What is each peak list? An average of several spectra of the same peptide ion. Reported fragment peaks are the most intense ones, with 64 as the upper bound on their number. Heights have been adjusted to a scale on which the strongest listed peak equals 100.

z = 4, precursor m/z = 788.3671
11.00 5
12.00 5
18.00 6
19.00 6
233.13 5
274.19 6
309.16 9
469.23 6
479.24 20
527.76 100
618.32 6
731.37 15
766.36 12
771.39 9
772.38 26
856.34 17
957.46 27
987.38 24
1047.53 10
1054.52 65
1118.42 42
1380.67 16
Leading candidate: AGDRDEPDMMPAATQALPTQPPEGAAEEVR
Assignment confidence: 0.90
Competing matches: n/a
Calculated mass: 3149.4394 Da
Explained intensity: 77%
Cleavages seen: 8 of 29
Ions assigned: 527.76 y10^2+, 1054.52 y10, 1118.42 b10, 957.46 y9, 987.38 b9, 479.24 y9^2+, 856.34 b8, 1380.67 y13, 731.37 y7, 469.23 int PAATQ, 274.19 y2

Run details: The material is from Escherichia coli. Ions fragmented via HCD.